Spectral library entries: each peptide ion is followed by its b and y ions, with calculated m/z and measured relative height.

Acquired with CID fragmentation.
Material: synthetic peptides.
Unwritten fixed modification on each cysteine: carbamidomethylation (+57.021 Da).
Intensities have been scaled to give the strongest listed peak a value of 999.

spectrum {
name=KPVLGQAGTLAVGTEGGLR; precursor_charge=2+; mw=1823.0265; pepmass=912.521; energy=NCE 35
- 325.2234;116 b3
- 345.2245;23 y3
- 402.2459;302 y4
- 426.7505;46 b9^2
- 430.2352;93 y9^2
- 438.3075;186 b4
- 483.2926;232 b10^2
- 486.7773;23 y10^2
- 495.3289;163 b5
- 531.2885;70 y5
- 568.3453;46 b12^2
- 596.8561;46 b13^2
- 601.3304;46 y13^2
- 623.3875;209 b6
- 632.3362;139 y6
- 647.3799;46 b14^2
- 665.3597;23 y14^2
- 689.3577;651 y7
- 693.8704;23 y15^2
- 694.4246;372 b7
- 740.4119;93 b16^2
- 750.4125;70 y16^2
- 751.4461;139 b8
- 768.9227;70 b17^2
- 788.4261;488 y8
- 799.9467;209 y17^2
- 825.4647;70 b18^2
- 848.4730;674 y18^2
- 852.4938;186 b9
- 859.4632;859 y9
- 965.5778;302 b10
- 972.5472;325 y10
- 1036.6150;279 b11
- 1073.5950;232 y11
- 1130.6165;999 y12
- 1135.6833;395 b12
- 1192.7048;46 b13
- 1201.6536;651 y13
- 1293.7526;70 b14
- 1329.7122;256 y14
- 1386.7335;790 y15
- 1422.7952;139 b15
- 1499.8176;534 y16
- 1598.8860;139 y17
- 1649.9221;46 b18
- 1695.9388;70 y18
}

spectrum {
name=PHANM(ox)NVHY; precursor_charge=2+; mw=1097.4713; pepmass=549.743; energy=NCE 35
- 182.0812;40 y1
- 235.1190;280 b2
- 306.1561;20 b3
- 319.1401;190 y2
- 390.6765;20 b7^2
- 397.1685;10 y6^2
- 418.2085;30 y3
- 420.1990;30 b4
- 459.2060;999 b8^2
- 501.2165;400 y8^2
- 532.2514;240 y4
- 567.2344;40 b5
- 679.2868;20 y5
- 681.2773;10 b6
- 780.3458;360 b7
- 793.3298;110 y6
- 864.3669;330 y7
- 917.4047;20 b8
- 1001.4258;10 y8
}

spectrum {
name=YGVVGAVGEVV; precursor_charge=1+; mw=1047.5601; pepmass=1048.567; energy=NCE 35
- 403.2187;10 y4
- 502.2871;40 y5
- 547.2875;60 b6
- 573.3243;10 y6
- 630.3457;40 y7
- 646.3559;150 b7
- 703.3774;40 b8
- 729.4141;40 y8
- 832.4199;370 b9
- 885.5040;10 y10
- 931.4883;999 b10
}

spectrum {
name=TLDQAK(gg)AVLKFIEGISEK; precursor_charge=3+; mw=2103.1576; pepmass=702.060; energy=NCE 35
- 215.1390;50 b2
- 276.1554;10 y2
- 330.1660;50 b3
- 331.6714;10 y6^2
- 363.1874;50 y3
- 421.7220;10 b7^2
- 458.2245;20 b4
- 461.7477;20 y8^2
- 471.2562;10 b8^2
- 476.2715;20 y4
- 525.7951;140 y9^2
- 527.7982;10 b9^2
- 529.2617;40 b5
- 533.2930;170 y5
- 582.3372;50 y10^2
- 591.8457;30 b10^2
- 631.8714;60 y11^2
- 662.3356;210 y6
- 665.3799;80 b11^2
- 667.3900;150 y12^2
- 721.9219;50 b12^2
- 771.3995;40 b6
- 775.4196;120 y7
- 786.4432;110 b13^2
- 788.4589;320 y13^2
- 814.9540;50 b14^2
- 823.9774;270 y14^2
- 842.4366;30 b7
- 871.4960;30 b15^2
- 888.0067;150 y15^2
- 915.0120;60 b16^2
- 922.4880;250 y8
- 941.5051;50 b8
- 945.5202;999 y16^2
- 979.5333;30 b17^2
- 1002.0622;40 y17^2
- 1050.5830;30 y9
- 1054.5891;70 b9
- 1163.6670;20 y10
}

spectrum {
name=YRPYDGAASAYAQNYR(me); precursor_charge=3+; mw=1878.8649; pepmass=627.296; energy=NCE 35
- 189.1346;90 y1
- 209.1159;20 b3^2
- 297.6534;20 y4^2
- 320.1717;20 b2
- 333.1719;40 y5^2
- 352.1979;120 y2
- 412.1903;20 b7^2
- 414.7036;170 y6^2
- 417.2245;20 b3
- 447.7089;120 b8^2
- 450.2221;20 y7^2
- 466.2408;180 y3
- 491.2249;260 b9^2
- 493.7382;150 y8^2
- 526.7434;559 b10^2
- 529.2567;60 y9^2
- 564.7753;20 y10^2
- 580.2878;50 b4
- 593.2860;40 y11^2
- 594.2994;559 y4
- 608.2751;999 b11^2
- 643.7936;669 b12^2
- 665.3365;569 y5
- 695.3148;20 b5
- 707.8229;390 b13^2
- 732.3311;20 y13^2
- 752.3362;30 b6
- 764.8444;110 b14^2
- 780.8575;10 y14^2
- 823.3734;30 b7
- 828.3999;549 y6
- 846.3761;170 b15^2
- 894.4105;90 b8
- 899.4370;80 y7
- 981.4424;40 b9
- 986.4690;60 y8
- 1052.4796;110 b10
- 1215.5430;20 b11
}

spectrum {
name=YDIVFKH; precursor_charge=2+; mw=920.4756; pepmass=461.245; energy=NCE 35
- 156.0768;430 y1
- 279.0975;739 b2
- 284.1717;80 y2
- 322.2000;729 y5^2
- 379.7134;200 y6^2
- 392.1816;450 b3
- 431.2401;589 y3
- 491.2500;140 b4
- 530.3085;859 y4
- 638.3184;180 b5
- 643.3926;999 y5
- 758.4196;220 y6
- 766.4134;70 b6
}

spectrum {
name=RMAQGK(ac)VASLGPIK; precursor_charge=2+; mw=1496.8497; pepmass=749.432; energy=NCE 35
- 260.1969;20 y2
- 357.2496;240 y3
- 359.1860;50 b3
- 407.2236;30 b7^2
- 414.2711;420 y4
- 442.7422;30 b8^2
- 477.8028;20 y9^2
- 486.2582;40 b9^2
- 487.2446;110 b4
- 506.3135;30 y10^2
- 527.3552;220 y5
- 542.8002;60 b10^2
- 544.2661;30 b5
- 571.3110;90 b11^2
- 605.8613;20 y12^2
- 614.3872;250 y6
- 619.8373;70 b12^2
- 671.3816;20 y13^2
- 676.3794;30 b13^2
- 685.4243;260 y7
- 714.3716;200 b6
- 784.4927;110 y8
- 813.4399;290 b7
- 884.4771;440 b8
- 954.5983;70 y9
- 971.5091;420 b9
- 1011.6197;80 y10
- 1084.5931;859 b10
- 1139.6783;30 y11
- 1141.6146;999 b11
- 1210.7155;30 y12
- 1238.6674;10 b12
- 1341.7559;60 y13
- 1351.7515;490 b13
}

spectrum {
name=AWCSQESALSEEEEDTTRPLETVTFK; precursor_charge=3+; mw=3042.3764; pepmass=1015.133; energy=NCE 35
- 418.1544;100 b3
- 419.2395;20 y7^2
- 505.1864;30 b4
- 595.3450;20 y5
- 596.3402;20 y10^2
- 633.2449;50 b5
- 646.8641;30 y11^2
- 704.3776;20 y12^2
- 762.2875;80 b6
- 768.8989;30 y13^2
- 833.4202;80 y14^2
- 849.3196;40 b7
- 897.9415;120 y15^2
- 920.3567;70 b8
- 934.5244;70 y8
- 962.4627;210 y16^2
- 1005.9788;569 y17^2
- 1033.4408;90 b9
- 1055.4369;20 b18^2
- 1062.5208;400 y18^2
- 1098.0393;360 y19^2
- 1120.4728;30 b10
- 1141.5553;699 y20^2
- 1160.5054;30 b20^2
- 1206.0767;559 y21^2
- 1225.0266;10 b21^2
- 1249.5154;20 b11
- 1270.1060;270 y22^2
- 1292.7208;20 y11
- 1313.6219;999 y23^2
- 1378.5580;10 b12
- 1393.6373;849 y24^2
- 1449.1427;30 b25^2
}

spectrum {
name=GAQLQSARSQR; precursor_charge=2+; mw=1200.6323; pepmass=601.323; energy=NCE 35
- 257.1244;180 b3
- 370.2085;320 b4
- 390.2096;10 y3
- 416.7228;50 y7^2
- 450.2383;10 b9^2
- 473.2649;100 y8^2
- 498.2671;280 b5
- 514.2676;30 b10^2
- 537.2941;120 y9^2
- 546.3107;10 y4
- 572.8127;140 y10^2
- 585.2991;120 b6
- 617.3478;240 y5
- 656.3362;10 b7
- 704.3798;999 y6
- 832.4384;789 y7
- 945.5225;320 y8
- 1073.5811;20 y9
}

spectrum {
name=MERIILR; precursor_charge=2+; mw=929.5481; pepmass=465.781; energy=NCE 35
- 175.1190;460 y1
- 261.0904;80 b2
- 288.2030;120 y2
- 322.1834;10 b5^2
- 335.7398;999 y5^2
- 400.2610;150 y6^2
- 401.2871;270 y3
- 417.1915;210 b3
- 514.3712;450 y4
- 530.2755;80 b4
- 643.3596;370 b5
- 670.4722;10 y5
- 756.4437;829 b6
}

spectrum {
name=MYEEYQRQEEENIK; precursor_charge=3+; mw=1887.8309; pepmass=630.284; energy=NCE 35
- 295.1111;80 b2
- 424.1537;30 b3
- 500.7133;20 b7^2
- 503.2824;20 y4
- 523.2673;90 y8^2
- 553.1963;20 b4
- 564.7426;30 b8^2
- 587.2966;70 y9^2
- 668.8282;140 y10^2
- 693.7852;10 b10^2
- 733.3495;190 y11^2
- 761.3676;20 y6
- 797.8708;999 y12^2
- 844.3182;20 b6
- 871.8699;20 b13^2
- 879.4025;450 y13^2
- 889.4261;10 y7
- 1000.4193;10 b7
- 1128.4779;20 b8
}

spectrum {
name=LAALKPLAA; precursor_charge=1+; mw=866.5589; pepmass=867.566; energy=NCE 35
- 256.1656;460 b3
- 369.2496;999 b4
- 371.2289;250 y4
- 497.3446;450 b5
- 499.3239;290 y5
- 594.3973;490 b6
- 612.4079;200 y6
- 683.4450;40 y7
- 707.4814;140 b7
- 754.4822;80 y8
- 778.5186;430 b8
}

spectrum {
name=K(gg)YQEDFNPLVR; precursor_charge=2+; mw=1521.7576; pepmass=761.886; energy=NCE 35
- 274.1874;90 y2
- 373.2214;40 y6^2
- 387.2714;40 y3
- 389.6719;80 b5^2
- 406.2085;390 b2
- 484.3242;999 y4
- 520.2276;170 b7^2
- 534.2671;330 b3
- 568.7540;10 b8^2
- 598.3671;380 y5
- 640.8171;20 y10^2
- 663.3097;180 b4
- 674.8303;20 b10^2
- 745.4355;659 y6
- 778.3366;180 b5
- 860.4625;460 y7
- 925.4050;190 b6
- 989.5051;639 y8
- 1039.4480;410 b7
- 1117.5636;869 y9
- 1136.5007;20 b8
- 1249.5847;70 b9
- 1280.6270;90 y10
- 1348.6532;230 b10
}

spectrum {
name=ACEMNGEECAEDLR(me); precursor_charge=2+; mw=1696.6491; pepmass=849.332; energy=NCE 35
- 302.2187;250 y2
- 361.1176;280 b3
- 417.2456;320 y3
- 492.1581;240 b4
- 518.2242;20 y8^2
- 546.2882;270 y4
- 603.7564;70 y10^2
- 606.2010;170 b5
- 617.3253;350 y5
- 663.2225;70 b6
- 733.7980;190 y12^2
- 777.3560;759 y6
- 792.2651;280 b7
- 813.8133;160 y13^2
- 906.3986;999 y7
- 921.3077;140 b8
- 1035.4412;360 y8
- 1081.3384;70 b9
- 1092.4626;899 y9
- 1152.3755;70 b10
- 1206.5055;509 y10
- 1281.4181;170 b11
- 1337.5460;250 y11
- 1396.4449;180 b12
- 1466.5886;120 y12
- 1509.5291;100 b13
}